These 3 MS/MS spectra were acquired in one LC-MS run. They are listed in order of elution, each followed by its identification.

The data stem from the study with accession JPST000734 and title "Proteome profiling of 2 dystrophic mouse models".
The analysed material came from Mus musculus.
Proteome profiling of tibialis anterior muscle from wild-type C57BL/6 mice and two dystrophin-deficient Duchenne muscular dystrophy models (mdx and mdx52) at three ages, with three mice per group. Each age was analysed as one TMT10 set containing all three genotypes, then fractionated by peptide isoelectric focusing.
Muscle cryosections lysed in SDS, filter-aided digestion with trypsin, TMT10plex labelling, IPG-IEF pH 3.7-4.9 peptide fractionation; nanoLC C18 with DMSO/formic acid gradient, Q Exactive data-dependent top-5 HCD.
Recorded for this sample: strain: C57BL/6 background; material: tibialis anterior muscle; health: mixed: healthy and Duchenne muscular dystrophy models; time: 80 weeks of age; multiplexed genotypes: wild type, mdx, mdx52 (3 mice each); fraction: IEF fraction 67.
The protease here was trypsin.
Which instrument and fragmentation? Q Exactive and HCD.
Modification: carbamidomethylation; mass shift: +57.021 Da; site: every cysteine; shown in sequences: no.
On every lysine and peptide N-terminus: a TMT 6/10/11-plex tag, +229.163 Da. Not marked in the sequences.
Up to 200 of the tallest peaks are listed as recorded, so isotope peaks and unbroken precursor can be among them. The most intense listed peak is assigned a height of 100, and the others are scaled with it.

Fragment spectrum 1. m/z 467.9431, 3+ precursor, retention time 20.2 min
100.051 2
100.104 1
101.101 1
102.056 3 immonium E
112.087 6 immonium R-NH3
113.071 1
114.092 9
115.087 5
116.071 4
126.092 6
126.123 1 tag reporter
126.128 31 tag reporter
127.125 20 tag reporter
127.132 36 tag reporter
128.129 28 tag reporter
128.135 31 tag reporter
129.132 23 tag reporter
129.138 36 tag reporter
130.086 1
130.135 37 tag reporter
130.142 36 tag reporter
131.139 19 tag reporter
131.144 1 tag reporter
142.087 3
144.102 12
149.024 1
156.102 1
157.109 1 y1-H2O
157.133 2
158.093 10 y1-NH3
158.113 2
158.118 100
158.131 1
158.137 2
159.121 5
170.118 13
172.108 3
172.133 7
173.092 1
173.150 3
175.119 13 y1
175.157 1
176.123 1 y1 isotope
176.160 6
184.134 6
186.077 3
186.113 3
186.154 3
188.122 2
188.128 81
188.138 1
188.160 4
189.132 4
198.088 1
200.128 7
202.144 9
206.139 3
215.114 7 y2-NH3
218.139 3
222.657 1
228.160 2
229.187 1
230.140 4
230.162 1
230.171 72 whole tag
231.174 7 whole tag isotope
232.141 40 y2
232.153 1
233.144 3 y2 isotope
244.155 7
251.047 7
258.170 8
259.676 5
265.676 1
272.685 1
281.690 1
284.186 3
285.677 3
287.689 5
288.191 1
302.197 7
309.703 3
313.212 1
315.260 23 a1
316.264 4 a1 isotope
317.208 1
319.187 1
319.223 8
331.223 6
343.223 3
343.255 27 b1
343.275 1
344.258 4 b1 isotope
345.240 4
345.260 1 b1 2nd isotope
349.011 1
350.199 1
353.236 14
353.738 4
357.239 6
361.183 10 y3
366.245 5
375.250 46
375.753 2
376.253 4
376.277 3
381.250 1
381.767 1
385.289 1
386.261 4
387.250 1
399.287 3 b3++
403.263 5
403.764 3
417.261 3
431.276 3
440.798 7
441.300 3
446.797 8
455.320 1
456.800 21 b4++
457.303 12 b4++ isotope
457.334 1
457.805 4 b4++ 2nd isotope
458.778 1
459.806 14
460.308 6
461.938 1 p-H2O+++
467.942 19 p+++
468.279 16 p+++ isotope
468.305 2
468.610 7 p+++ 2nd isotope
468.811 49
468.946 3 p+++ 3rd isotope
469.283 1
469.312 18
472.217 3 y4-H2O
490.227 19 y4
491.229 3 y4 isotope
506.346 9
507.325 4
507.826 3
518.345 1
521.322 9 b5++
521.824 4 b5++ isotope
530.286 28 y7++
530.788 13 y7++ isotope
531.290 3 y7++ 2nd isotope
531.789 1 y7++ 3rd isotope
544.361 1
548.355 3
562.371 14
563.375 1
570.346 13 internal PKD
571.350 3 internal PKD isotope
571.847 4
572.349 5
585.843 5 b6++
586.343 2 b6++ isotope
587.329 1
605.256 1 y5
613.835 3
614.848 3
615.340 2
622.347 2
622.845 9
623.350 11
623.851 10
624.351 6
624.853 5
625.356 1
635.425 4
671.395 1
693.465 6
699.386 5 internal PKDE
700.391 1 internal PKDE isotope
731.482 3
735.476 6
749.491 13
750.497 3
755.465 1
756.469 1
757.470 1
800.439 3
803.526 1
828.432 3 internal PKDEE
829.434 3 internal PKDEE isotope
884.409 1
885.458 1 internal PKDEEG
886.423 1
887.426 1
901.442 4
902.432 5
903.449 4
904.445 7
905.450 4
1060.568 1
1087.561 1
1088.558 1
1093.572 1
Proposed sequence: IPKDEEGR (confident)
PTMs: only the fixed ones
Elemental formula: C55[13C]8H106N14[15N]2O19
Calculated mass: 1400.8029 Da
Precursor error: +3.2 ppm
Cleavages seen: 6 of 7

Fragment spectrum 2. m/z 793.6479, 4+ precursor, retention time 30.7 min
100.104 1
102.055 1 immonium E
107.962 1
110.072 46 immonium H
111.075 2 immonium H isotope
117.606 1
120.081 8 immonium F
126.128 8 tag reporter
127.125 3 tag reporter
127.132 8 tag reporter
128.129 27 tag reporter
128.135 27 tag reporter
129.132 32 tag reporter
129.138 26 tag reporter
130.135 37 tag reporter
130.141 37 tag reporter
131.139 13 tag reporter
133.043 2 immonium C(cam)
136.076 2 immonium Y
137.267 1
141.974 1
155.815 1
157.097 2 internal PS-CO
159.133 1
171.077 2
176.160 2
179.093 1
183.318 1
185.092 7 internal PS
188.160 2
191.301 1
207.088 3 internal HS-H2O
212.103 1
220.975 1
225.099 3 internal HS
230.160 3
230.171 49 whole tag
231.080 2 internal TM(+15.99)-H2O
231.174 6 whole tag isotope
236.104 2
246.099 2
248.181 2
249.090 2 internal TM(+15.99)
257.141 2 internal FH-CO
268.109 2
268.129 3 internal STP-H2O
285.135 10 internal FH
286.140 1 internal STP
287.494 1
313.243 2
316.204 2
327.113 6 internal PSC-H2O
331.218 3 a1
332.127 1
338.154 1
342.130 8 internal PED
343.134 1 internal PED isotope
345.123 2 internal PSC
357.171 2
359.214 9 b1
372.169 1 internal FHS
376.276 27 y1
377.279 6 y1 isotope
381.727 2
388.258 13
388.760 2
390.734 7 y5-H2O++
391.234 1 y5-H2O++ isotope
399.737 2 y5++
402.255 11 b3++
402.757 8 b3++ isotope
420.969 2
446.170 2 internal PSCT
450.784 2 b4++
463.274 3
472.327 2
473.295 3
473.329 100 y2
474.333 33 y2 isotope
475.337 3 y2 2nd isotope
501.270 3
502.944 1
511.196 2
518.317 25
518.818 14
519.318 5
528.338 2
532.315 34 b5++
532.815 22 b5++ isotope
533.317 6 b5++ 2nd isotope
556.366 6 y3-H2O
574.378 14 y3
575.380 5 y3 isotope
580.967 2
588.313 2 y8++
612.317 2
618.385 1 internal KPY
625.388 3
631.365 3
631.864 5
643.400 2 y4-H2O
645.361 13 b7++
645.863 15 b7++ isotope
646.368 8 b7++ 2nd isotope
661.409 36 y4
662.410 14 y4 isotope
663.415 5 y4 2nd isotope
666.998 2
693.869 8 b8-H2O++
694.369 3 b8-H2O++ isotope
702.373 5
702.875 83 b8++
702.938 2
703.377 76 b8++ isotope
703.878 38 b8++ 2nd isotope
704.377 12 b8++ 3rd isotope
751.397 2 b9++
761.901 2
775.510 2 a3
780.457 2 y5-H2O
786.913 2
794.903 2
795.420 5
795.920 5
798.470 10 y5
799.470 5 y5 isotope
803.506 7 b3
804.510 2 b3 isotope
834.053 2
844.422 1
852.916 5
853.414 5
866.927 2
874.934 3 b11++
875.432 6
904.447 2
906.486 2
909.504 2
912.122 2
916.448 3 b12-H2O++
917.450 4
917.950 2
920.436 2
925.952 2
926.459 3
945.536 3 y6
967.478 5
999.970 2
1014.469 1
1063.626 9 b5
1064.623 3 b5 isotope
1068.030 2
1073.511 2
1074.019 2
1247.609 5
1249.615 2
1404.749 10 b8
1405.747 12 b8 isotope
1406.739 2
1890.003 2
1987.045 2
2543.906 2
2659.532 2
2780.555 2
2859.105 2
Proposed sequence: ESKPYPEDPSCTM(+15.99)TEFHSTPK (confident)
PTMs: oxidation on M13
Elemental formula: C130[13C]12H218N29[15N]3O45S2
Calculated mass: 3170.5509 Da
Precursor error: +3.7 ppm
Cleavages seen: 15 of 20

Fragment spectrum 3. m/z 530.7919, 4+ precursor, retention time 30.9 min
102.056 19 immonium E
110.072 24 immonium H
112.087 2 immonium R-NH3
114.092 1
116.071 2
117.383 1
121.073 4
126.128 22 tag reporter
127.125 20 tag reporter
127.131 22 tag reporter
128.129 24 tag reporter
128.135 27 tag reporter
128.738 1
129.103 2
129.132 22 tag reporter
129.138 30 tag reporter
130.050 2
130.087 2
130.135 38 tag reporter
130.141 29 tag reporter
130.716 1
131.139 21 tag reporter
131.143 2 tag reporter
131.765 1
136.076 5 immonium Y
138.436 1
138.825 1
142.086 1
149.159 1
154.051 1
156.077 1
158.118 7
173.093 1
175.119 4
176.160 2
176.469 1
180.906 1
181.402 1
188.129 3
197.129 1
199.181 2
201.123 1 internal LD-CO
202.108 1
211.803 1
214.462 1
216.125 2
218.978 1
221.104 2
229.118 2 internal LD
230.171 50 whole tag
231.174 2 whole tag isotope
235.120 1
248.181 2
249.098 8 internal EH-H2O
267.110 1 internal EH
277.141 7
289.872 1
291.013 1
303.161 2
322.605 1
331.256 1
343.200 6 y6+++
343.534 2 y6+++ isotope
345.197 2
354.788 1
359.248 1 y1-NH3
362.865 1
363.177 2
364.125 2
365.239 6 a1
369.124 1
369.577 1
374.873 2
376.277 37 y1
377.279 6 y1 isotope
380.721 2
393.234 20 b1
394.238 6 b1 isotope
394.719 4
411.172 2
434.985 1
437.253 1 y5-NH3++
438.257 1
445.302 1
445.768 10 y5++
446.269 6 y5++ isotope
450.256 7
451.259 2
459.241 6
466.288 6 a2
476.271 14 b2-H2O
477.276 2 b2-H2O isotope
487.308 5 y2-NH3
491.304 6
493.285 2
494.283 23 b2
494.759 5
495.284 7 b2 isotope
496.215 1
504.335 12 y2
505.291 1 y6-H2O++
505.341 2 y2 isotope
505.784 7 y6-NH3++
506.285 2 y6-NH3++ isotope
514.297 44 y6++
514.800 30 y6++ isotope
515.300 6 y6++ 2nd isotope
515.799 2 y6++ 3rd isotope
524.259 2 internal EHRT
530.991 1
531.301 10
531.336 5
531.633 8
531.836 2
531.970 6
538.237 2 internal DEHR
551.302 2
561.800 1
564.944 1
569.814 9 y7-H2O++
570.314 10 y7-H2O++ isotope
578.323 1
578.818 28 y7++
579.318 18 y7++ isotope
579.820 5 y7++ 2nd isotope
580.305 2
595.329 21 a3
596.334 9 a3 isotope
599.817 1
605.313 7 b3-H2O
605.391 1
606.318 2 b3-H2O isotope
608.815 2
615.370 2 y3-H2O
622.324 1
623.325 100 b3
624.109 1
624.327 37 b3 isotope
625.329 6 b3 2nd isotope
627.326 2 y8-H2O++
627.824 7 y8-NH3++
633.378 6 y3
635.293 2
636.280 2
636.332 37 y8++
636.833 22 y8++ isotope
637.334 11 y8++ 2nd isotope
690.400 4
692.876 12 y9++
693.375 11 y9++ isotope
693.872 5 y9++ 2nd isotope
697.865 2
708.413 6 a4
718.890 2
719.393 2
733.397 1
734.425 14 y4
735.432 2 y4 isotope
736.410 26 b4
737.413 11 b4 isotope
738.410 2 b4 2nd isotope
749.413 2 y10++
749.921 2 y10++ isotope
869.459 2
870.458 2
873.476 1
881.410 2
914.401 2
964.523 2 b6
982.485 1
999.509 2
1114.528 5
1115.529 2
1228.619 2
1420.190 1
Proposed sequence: YTELLDEHRTEQK (confident)
PTMs: only the fixed ones
Elemental formula: C87[13C]8H152N22[15N]2O30
Calculated mass: 2119.1315 Da
Precursor error: +3.3 ppm
Cleavages seen: 12 of 12